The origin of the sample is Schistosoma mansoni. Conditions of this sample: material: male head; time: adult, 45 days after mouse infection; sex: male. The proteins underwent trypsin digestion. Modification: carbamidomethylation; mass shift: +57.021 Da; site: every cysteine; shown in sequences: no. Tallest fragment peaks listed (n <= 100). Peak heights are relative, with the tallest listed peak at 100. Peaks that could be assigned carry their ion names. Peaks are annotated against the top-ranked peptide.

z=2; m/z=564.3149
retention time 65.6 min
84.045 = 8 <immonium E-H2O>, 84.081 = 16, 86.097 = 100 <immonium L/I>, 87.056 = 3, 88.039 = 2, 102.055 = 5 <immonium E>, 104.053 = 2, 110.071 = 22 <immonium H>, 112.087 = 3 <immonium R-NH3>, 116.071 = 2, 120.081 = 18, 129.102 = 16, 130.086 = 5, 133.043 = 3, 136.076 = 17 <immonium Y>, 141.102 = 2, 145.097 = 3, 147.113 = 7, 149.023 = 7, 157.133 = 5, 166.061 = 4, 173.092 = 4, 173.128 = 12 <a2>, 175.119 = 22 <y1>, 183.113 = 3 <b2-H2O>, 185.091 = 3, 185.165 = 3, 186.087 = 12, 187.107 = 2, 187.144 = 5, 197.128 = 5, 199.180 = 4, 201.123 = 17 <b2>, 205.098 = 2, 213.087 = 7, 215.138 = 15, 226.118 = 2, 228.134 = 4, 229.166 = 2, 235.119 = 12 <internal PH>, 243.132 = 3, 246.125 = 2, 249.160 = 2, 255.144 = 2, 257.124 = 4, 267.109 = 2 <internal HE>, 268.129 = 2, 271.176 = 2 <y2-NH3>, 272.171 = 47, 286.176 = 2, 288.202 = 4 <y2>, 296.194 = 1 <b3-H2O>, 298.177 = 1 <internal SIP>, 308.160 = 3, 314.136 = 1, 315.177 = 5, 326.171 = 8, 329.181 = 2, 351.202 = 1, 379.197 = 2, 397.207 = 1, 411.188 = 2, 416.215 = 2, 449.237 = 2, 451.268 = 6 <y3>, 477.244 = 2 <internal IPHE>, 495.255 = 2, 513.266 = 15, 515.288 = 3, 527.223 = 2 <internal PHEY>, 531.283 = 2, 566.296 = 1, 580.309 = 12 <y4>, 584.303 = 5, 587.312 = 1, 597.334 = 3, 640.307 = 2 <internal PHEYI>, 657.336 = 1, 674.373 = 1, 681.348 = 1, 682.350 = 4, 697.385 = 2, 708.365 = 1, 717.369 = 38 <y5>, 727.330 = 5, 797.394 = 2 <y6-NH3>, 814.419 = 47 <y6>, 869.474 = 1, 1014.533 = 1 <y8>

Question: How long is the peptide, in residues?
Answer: Its length is 9 residues.

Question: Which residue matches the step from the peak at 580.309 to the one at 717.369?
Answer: The gap equals 137.060 and corresponds to histidine (H), which has a residue mass of 137.059.

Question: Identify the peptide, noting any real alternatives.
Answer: {"LSIPHEYIR": 0.99}